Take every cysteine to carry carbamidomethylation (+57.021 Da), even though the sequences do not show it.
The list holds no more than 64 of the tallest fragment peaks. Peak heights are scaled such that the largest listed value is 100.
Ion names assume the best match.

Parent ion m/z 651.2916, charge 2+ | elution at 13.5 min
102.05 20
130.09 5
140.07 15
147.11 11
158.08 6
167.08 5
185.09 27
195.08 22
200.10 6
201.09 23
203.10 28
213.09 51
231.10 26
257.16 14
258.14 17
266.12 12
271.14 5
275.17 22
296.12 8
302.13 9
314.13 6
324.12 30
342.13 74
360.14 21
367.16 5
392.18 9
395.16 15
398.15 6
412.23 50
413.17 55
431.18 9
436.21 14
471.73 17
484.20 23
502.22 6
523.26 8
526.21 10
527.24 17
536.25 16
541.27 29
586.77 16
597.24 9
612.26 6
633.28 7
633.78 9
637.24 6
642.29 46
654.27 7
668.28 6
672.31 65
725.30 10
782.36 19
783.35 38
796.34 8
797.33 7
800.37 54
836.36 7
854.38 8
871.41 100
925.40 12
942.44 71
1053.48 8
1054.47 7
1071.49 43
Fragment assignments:
147.11 y1 +K
275.17 y2 +Q
412.23 y3 +H
541.27 y4 +E
672.31 y5 +M
800.37 y6 +Q
871.41 y7 +A
436.21 y7²⁺
942.44 y8 +A
471.73 y8²⁺
1071.49 y9 +E
536.25 y9²⁺
586.77 y10²⁺ +T
231.10 b2 +ET
360.14 b3 +E
431.18 b4 +A
502.22 b5 +A
130.09 y1-NH3
257.16 y2-H2O
258.14 y2-NH3
523.26 y4-H2O
782.36 y6-H2O
783.35 y6-NH3
392.18 y6-NH3²⁺
854.38 y7-NH3
1053.48 y9-H2O
1054.47 y9-NH3
527.24 y9-H2O²⁺
213.09 b2-H2O
342.13 b3-H2O
413.17 b4-H2O
484.20 b5-H2O
612.26 b6-H2O
102.05 a1
203.10 a2
642.29 precursor-H2O²⁺
200.10 int AQ
201.09 int EA
266.12 int HQ
271.14 int AAQ
302.13 int TEA
398.15 int MEH
526.21 int QMEH
Peptide candidates:
#1 ETEAAQMEHQK - 0.99
Mods: none
Elemental formula: C52H84N16O21S
Theoretical neutral mass: 1300.5718 Da
Precursor mass error: -2.4 ppm
Matched intensity: 83%
Bonds covered: 10 of 10
Precursor neutral mass: 1300.569 Da
Residues the ladder does not order: none

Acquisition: Recorded for this sample: run type: standard. The technique used to fragment the peptides was HCD. The sample consists of synthetic peptides.